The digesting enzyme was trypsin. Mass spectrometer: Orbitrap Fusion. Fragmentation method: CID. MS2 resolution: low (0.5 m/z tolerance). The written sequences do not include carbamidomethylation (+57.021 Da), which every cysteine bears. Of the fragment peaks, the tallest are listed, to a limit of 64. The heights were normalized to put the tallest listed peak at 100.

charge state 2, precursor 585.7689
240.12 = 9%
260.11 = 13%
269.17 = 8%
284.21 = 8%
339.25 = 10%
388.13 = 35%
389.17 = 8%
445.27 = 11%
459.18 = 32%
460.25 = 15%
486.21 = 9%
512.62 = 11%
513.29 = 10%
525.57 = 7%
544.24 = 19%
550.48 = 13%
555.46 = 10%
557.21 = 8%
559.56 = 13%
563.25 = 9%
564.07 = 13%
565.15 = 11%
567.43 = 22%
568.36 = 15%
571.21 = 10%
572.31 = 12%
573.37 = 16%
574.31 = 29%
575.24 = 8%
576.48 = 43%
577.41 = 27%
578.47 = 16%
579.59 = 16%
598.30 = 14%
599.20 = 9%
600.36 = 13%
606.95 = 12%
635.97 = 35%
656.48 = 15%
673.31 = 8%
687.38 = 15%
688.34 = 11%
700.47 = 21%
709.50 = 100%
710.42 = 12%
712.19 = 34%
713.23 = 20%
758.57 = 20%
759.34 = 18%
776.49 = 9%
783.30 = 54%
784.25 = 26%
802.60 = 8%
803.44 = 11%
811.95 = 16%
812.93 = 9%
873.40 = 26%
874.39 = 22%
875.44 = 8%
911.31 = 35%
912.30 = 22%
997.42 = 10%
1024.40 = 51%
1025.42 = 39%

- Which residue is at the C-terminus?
  Glutamine (Q)

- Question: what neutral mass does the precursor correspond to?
  The m/z less the proton mass (1.00728), all multiplied by 2, is 1169.523 Da.

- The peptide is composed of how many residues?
  Residue count: 9.

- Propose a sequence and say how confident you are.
  YCM[Oxidation]QLAQIQ, probability 99%

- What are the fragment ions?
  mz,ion
260.11,y(2)
388.13,y(3)
389.17,y(3) 13C
459.18,y(4)
572.31,y(5)
576.48,parent-H2O++
700.47,y(6)
712.19,b(5)
713.23,b(5) 13C
783.30,b(6)
784.25,b(6) 13C
911.31,b(7)
912.30,b(7) 13C
1024.40,b(8)
1025.42,b(8) 13C

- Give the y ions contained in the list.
  y2, y3, y4, y5 and y6.

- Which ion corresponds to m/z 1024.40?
  The ion at m/z 1024.40 is b(8), corresponding to the first 8 residues (YCMQLAQI), charge 1+.

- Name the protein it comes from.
  Keratin, type I cytoskeletal 14 (KRT14, P02533), residues 366 to 374.

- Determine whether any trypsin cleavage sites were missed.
  The peptide contains none.